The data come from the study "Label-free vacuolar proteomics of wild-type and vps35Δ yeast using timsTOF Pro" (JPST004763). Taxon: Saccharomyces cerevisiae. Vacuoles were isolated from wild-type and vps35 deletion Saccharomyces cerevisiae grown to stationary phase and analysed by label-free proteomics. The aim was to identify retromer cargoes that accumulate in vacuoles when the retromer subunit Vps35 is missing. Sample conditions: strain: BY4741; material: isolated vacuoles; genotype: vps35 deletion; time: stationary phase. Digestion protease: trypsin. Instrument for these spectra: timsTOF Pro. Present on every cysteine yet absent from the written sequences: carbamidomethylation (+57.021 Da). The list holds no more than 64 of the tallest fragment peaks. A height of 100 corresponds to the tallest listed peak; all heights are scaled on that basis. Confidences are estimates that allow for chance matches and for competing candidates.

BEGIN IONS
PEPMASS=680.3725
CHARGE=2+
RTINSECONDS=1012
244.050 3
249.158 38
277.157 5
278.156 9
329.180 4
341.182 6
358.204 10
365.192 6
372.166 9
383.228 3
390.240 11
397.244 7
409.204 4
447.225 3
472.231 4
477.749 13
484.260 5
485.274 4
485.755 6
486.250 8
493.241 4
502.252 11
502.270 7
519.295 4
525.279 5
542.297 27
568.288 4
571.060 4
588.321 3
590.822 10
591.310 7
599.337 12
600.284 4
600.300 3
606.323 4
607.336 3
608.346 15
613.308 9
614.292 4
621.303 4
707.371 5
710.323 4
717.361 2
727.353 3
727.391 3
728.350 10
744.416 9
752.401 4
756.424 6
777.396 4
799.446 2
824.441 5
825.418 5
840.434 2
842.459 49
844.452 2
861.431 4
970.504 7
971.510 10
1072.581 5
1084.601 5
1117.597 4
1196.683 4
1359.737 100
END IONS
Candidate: YLIQSFHLNPK
Confidence: 0.99
Molecular formula: C65H98N16O16; Monoisotopic mass: 1358.7347 Da; Error: -3.1 ppm; Bonds covered: 6 of 10; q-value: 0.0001; Precursor neutral mass: 1358.730 Da; Order not fixed by the main ion series: S5-F6, H7-L8, N9-K11
Marked peaks: 358.20 [y3 +NPK]; 608.35 [y5 +HL]; 842.46 [y7 +SF]; 970.50 [y8 +Q]; 485.76 [y8^2]; 542.30 [y9^2 +I]; 1196.68 [y10 +L]; 277.16 [b2 +YL]; 390.24 [b3 +I]; 752.40 [b6 +QSF]; 341.18 [y3-NH3]; 824.44 [y7-H2O]; 825.42 [y7-NH3]; 249.16 [a2]; 1359.74 [precursor]; 329.18 [int(IQS)]; 365.19 [int(HLN)]; 372.17 [int(SFH)]